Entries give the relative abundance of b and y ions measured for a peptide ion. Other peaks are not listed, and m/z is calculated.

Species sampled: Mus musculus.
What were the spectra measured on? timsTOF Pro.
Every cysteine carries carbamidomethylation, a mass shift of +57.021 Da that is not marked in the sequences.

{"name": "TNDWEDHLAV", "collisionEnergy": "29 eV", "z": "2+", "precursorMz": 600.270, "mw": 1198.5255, "msms": {"331.125": [408, "b3"],"439.266": [1000, "y4"],"517.204": [423, "b4"],"554.293": [584, "y5"],"683.336": [769, "y6"],"869.415": [331, "y7"],"898.333": [377, "b7"],"984.442": [231, "y8"],"1011.417": [354, "b8"],"1082.454": [577, "b9"],"1098.485": [354, "y9"]}}

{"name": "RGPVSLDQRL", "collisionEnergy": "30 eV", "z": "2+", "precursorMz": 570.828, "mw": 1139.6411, "msms": {"410.251": [413, "b4"],"416.262": [1000, "y3"],"497.283": [586, "b5"],"531.289": [262, "y4"],"610.367": [357, "b6"],"725.394": [637, "b7"],"731.405": [503, "y6"],"927.526": [240, "y8"],"984.547": [452, "y9"]}}

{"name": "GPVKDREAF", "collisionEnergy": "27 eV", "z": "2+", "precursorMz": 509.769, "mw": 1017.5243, "msms": {"497.272": [305, "b5"],"522.267": [477, "y4"],"637.294": [703, "y5"],"653.373": [172, "b6"],"765.389": [1000, "y6"],"853.453": [352, "b8"],"864.457": [711, "y7"]}}

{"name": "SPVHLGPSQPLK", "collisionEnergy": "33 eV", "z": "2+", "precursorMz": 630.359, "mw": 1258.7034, "msms": {"357.250": [1000, "y3"],"421.219": [929, "b4"],"534.303": [623, "b5"],"591.325": [235, "b6"],"669.393": [551, "y6"],"726.414": [969, "y7"],"775.410": [479, "b8"],"839.499": [418, "y8"],"903.468": [521, "b9"],"976.557": [224, "y9"]}}

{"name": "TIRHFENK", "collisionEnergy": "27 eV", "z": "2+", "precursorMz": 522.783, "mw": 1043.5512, "msms": {"371.240": [517, "b3"],"390.198": [336, "y3"],"508.299": [888, "b4"],"537.267": [836, "y4"],"655.367": [759, "b5"],"674.326": [474, "y5"],"784.410": [1000, "b6"],"830.427": [664, "y6"],"898.453": [466, "b7"],"943.511": [276, "y7"]}}

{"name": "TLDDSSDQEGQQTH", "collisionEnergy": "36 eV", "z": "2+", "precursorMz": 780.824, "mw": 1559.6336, "msms": {"330.166": [506, "b3"],"570.263": [410, "y5"],"699.306": [675, "y6"],"734.284": [506, "b7"],"827.364": [1000, "y7"],"942.391": [241, "y8"],"991.385": [241, "b9"],"1029.423": [422, "y9"]}}

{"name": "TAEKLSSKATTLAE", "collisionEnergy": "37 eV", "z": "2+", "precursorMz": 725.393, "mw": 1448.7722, "msms": {"302.135": [466, "b3"],"332.182": [664, "y3"],"430.230": [351, "b4"],"433.229": [481, "y4"],"534.277": [321, "y5"],"543.314": [733, "b5"],"630.346": [641, "b6"],"717.378": [489, "b7"],"733.409": [260, "y7"],"820.441": [496, "y8"],"845.473": [534, "b8"],"907.473": [496, "y9"],"916.510": [397, "b9"],"1017.557": [359, "b10"],"1020.557": [1000, "y10"]}}

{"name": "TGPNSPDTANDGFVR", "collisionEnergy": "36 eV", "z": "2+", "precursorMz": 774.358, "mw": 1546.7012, "msms": {"370.172": [467, "b4"],"457.204": [733, "b5"],"478.277": [1000, "y4"],"593.304": [789, "y5"],"669.284": [511, "b7"],"707.347": [500, "y6"],"778.384": [822, "y7"],"841.369": [633, "b9"],"879.432": [544, "y8"],"955.412": [622, "b10"],"1070.438": [378, "b11"],"1091.512": [722, "y10"]}}

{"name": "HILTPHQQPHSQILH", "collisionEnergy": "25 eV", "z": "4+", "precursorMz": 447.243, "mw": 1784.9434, "msms": {"299.171": [570, "y5^2"],"350.200": [1000, "b6^2"],"367.701": [977, "y6^2"],"382.245": [640, "y3"],"465.282": [826, "b4"],"478.259": [604, "b8^2"],"510.303": [663, "y4"],"526.785": [744, "b9^2"],"562.335": [233, "b5"],"595.315": [674, "b10^2"],"597.336": [814, "y5"],"612.815": [965, "y10^2"],"661.342": [698, "y11^2"],"711.865": [709, "y12^2"],"759.402": [593, "b13^2"],"768.408": [279, "y13^2"],"831.447": [651, "y7"],"955.511": [430, "b8"],"1087.564": [604, "y9"]}}

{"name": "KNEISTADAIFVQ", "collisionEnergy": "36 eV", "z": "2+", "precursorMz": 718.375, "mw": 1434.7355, "msms": {"393.213": [1000, "y3"],"506.297": [693, "y4"],"572.304": [707, "b5"],"673.352": [720, "b6"],"744.389": [400, "b7"],"859.416": [307, "b8"],"930.453": [626, "b9"],"1043.537": [147, "b10"]}}

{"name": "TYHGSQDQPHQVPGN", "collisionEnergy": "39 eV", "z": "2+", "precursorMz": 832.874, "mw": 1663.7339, "msms": {"386.203": [512, "y4"],"402.177": [791, "b3"],"459.199": [640, "b4"],"514.262": [407, "y5"],"748.374": [1000, "y7"],"789.316": [465, "b7"],"917.375": [267, "b8"]}}

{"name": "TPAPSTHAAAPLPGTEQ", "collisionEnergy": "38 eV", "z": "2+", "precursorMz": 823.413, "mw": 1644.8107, "msms": {"367.198": [150, "b4"],"377.167": [185, "y3"],"434.188": [100, "y4"],"454.230": [79, "b5"],"531.241": [1000, "y5"],"555.277": [112, "b6"],"644.325": [42, "y6"],"692.336": [108, "b7"],"741.378": [336, "y7"],"763.373": [106, "b8"],"812.415": [165, "y8"],"834.410": [90, "b9"],"883.452": [138, "y9"],"905.448": [248, "b10"],"1002.500": [71, "b11"]}}

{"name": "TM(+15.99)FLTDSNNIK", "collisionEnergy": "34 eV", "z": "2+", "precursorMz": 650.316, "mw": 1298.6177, "msms": {"374.240": [490, "y3"],"396.159": [943, "b3"],"488.283": [1000, "y4"],"509.243": [623, "b4"],"575.315": [528, "y5"],"690.342": [453, "y6"],"791.389": [660, "y7"],"904.473": [623, "y8"],"1051.542": [198, "y9"]}}